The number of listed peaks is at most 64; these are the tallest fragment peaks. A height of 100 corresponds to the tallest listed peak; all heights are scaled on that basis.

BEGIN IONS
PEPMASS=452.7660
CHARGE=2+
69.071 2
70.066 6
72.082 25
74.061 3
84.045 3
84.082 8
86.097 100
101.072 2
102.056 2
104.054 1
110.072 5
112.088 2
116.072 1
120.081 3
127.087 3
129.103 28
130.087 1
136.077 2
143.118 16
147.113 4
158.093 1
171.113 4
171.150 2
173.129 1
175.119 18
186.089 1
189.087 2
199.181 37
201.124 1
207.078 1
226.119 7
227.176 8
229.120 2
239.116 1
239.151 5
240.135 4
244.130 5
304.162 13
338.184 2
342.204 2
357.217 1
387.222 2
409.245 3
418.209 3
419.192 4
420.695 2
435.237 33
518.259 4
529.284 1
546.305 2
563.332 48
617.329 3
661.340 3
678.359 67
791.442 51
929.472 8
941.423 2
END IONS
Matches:
  ILDKPYR 0.99
Mods: none
Chemical formula: C42H69N11O11
Monoisotopic mass: 903.5178 Da
Error: -0.4 ppm
Cleavages seen: 6 of 6
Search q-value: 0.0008
Source protein: Amidophosphoribosyltransferase (purF, A0A2T4XWX2)
Location: 316-322
Taxon: Enterobacter cloacae
Order not shown by the fragments: none
Ion assignments:
immonium P	70.066
immonium K-NH3	84.082
immonium L/I	86.097
immonium R-NH3	112.088
immonium Y	136.077
y(1)-NH3	158.093
y(1)	175.119
a(2)	199.181
internal LD-CO	201.124
b(2)	227.176
internal LD	229.120
internal DK	244.130
y(2)	338.184
b(3)	342.204
internal LDK	357.217
y(6)-H2O(2+)	387.222
y(3)-NH3	418.209
y(3)	435.237
y(4)-NH3	546.305
y(4)	563.332
y(5)	678.359
y(6)	791.442

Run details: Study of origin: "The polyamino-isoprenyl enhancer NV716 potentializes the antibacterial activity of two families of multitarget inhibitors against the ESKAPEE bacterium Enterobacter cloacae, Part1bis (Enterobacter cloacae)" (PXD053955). This one is from Enterobacter cloacae. The sample: strain: ATCC 23355; material: cell lysate; extract: streptavidin enrichment of click-labelled proteins. The proteins underwent trypsin digestion. Note that the instrument was Q Exactive Plus. Fragments with a clear isotope pattern were recalculated as singly charged ions.